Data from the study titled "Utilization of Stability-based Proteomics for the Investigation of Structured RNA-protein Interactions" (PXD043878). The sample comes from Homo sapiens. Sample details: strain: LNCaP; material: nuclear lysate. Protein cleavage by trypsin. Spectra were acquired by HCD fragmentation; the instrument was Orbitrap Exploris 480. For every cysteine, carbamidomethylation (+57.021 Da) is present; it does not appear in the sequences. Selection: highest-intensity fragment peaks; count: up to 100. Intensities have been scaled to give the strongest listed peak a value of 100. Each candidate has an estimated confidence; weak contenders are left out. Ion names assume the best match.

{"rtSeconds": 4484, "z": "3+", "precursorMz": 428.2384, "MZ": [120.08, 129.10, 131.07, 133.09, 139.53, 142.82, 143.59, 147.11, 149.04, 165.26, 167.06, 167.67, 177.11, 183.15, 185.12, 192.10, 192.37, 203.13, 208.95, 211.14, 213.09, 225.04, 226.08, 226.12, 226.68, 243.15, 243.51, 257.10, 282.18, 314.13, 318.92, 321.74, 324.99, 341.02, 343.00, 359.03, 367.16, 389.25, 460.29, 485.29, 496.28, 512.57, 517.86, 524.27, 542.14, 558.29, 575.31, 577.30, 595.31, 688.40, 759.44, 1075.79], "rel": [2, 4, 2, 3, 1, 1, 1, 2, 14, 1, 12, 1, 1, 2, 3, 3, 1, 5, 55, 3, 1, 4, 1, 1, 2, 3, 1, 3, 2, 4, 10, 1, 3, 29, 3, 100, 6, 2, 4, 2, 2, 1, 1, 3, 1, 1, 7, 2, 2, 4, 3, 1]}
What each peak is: {"147.11": "y(1)+ +K", "389.25": "y(3)+ +NK", "460.29": "y(4)+ +A", "575.31": "y(5)+ +D", "688.40": "y(6)+ +L", "759.44": "y(7)+ +A", "485.29": "y(9)++ +PL", "213.09": "b(2)+ +PD", "314.13": "b(3)+ +T", "524.27": "b(5)+ +PL", "595.31": "b(6)+ +A", "129.10": "y(1)-H2O+", "558.29": "y(5)-NH3+", "577.30": "b(6)-H2O+", "496.28": "a(5)+"}
Ranked matches:
1. PDTPLALDANKK - 0.90
Mods: none; Calculated monoisotopic mass: 1281.6929 Da; Bond coverage: 8 of 11; Species: Homo sapiens; Order not shown by the fragments: P1-D2, P4-L5, N10-K11